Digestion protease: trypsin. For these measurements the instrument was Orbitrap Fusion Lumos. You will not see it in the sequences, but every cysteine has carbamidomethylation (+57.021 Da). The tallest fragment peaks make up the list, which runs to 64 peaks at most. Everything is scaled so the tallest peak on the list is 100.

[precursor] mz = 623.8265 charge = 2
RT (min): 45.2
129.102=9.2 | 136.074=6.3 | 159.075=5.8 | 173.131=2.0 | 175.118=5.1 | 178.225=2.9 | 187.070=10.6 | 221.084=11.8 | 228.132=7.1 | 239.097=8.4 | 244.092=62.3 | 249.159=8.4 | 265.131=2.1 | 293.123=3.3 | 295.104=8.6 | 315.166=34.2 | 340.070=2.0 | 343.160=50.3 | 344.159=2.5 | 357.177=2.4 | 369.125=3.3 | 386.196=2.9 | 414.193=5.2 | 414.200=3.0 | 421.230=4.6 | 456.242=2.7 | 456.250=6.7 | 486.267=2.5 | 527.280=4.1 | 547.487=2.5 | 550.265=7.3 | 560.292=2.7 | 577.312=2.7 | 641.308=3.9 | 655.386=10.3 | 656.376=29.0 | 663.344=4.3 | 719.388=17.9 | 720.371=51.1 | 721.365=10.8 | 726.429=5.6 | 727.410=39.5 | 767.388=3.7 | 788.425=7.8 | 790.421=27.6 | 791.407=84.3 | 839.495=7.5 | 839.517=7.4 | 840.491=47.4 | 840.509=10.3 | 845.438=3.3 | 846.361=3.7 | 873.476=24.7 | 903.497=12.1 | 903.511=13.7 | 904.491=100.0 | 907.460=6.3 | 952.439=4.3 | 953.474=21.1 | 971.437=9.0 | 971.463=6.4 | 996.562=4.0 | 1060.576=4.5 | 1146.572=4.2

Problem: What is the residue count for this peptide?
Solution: 12 residues.

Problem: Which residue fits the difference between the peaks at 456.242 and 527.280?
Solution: The gap equals 71.038 and corresponds to alanine (A), which has a residue mass of 71.037.

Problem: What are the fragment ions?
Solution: y1 +R (175.118), y4 +Q[Deamidated]VM[Oxidation] (550.265), y5 +L (663.344), y6 +G (720.371), y7 +A (791.407), y8 +I (904.491), y10 +GV (1060.576), b2 +DA (187.070), b3 +G (244.092), b4 +V (343.160), b5 +I (456.242), b6 +A (527.280), y4-CH4SO (486.267), y7-CH4SO (727.410), y8-CH4SO (840.491), a2 (159.075), a4 (315.166), internal AGV (228.132)

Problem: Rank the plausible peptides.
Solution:
1. DAGVIAGLQ[Deamidated]VM[Oxidation]R (99%)

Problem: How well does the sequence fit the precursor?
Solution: The error is -0.2 ppm relative to the theoretical m/z of 623.8266.